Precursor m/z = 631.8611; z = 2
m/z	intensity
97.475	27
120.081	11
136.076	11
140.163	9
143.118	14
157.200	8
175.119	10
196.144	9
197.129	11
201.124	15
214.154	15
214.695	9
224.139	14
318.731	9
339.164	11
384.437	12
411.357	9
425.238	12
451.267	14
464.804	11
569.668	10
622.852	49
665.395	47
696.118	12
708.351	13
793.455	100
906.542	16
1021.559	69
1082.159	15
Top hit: QLDIQTLYLR
Probability: 99%
Mods: none; Elemental formula: C57H95N15O17; Error: +3.6 ppm; Protein match: C2H2-type domain-containing protein (GSPATT00022592001, A0E2A3); Protein's organism: Paramecium tetraurelia
Identified fragments:
- 175.12: y1+
- 451.27: y3+
- 665.40: y5+
- 793.46: y6+
- 906.54: y7+
- 1021.56: y8+
- 224.14: b2-H2O+
- 339.16: b3-H2O+
- 214.15: a2+
- 622.85: parent-H2O++
- 136.08: imm(Y)

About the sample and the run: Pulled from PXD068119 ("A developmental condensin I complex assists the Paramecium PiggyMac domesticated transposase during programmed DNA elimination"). The sample is from Paramecium tetraurelia. The digestion used trypsin. These spectra were measured on timsTOF Pro 2.